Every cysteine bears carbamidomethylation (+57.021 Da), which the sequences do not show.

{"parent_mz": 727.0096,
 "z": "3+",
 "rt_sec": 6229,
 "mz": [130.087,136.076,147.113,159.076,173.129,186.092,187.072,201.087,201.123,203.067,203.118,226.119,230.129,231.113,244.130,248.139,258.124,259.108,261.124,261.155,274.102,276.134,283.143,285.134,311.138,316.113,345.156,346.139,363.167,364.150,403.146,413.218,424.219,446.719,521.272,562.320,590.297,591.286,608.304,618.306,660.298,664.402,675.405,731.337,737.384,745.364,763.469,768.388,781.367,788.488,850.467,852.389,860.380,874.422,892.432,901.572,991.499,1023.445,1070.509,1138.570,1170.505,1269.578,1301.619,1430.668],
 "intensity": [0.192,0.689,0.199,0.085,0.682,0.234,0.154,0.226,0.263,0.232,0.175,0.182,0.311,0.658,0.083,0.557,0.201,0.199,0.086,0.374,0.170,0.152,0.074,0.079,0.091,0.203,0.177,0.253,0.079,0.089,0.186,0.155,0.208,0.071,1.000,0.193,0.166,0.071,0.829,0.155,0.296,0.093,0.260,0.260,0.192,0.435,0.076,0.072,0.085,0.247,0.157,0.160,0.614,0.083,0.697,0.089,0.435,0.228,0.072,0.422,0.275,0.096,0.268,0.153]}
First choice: QFSLSDAEYFVFHSPYNK
Estimated probability: 0.70
Runners-up: QFSISDAEYFVFHSPYNK 0.30
Measured neutral mass: 2178.007 Da
Annotation, assuming the first:
y4 521.272
y5 608.304
y7 892.432
imm Y 136.076
internal SL-28 173.129
b8-18 860.380
a2 248.139
y6 745.364
y8 991.499
y9 1138.570
y2 261.155
b6-18 660.298
b10-18 1170.505
internal SL 201.123
b7-18 731.337
b3-17 346.139
internal SD 203.067
b9-18 1023.445
internal AE 201.087
y3 424.219
internal DAE 316.113
b2-18 258.124
y1 147.113
b2-17 259.108
y1-17 130.087
internal SDAE 403.146
b3-18 345.156
internal SDA 274.102
y5-18 590.297
y14^2+ 852.389
internal DA 187.072
y11 1430.668
b2 276.134
b11-18 1269.578
internal YF 311.138
internal AEY 364.150
internal PY 261.124
internal DA-28 159.076
y7-18 874.422
y2-17 244.130
b3 363.167
internal FH 285.134
internal YF-28 283.143
y7^2+ 446.719

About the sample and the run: Sample species: Cajanus cajan. Recorded for this sample: material: leaf. For digestion, trypsin was used. The instrument used was Q Exactive HF.